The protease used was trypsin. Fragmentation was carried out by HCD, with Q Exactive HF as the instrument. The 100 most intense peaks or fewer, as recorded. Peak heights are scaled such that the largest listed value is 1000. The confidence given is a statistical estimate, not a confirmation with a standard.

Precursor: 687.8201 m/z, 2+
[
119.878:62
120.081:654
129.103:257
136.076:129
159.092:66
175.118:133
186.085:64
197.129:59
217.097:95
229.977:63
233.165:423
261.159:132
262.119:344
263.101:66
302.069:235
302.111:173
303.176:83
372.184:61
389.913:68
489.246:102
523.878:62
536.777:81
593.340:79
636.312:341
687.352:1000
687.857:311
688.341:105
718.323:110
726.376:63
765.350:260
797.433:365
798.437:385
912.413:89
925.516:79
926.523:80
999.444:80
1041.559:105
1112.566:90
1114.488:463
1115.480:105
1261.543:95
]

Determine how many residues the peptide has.
12 residues long.

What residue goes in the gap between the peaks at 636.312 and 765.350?
Gap 129.038: glutamate (E), residue mass 129.043.

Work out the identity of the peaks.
{"120.081": "F immonium", "1114.488": "y10+", "233.165": "a2+", "636.312": "y6+", "765.350": "y7+", "175.118": "y1+", "261.159": "b2+", "489.246": "y5+", "1261.543": "y11+", "912.413": "y8+", "303.176": "y3+", "999.444": "y9+", "263.101": "FD internal"}

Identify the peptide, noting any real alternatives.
{"LFDSFEFGEAGR": 0.99}

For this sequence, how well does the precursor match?
The mass error is +0.3 ppm, as the calculated m/z is 687.8199.

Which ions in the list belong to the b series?
b2.

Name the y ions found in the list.
y1, y3, y5, y6, y7, y8, y9, y10 and y11.

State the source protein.
Valine--tRNA ligase (valS, A0A3Q8CC64, Liquorilactobacillus nagelii), residues 630 to 641; it is shared, with other genes numbering 1.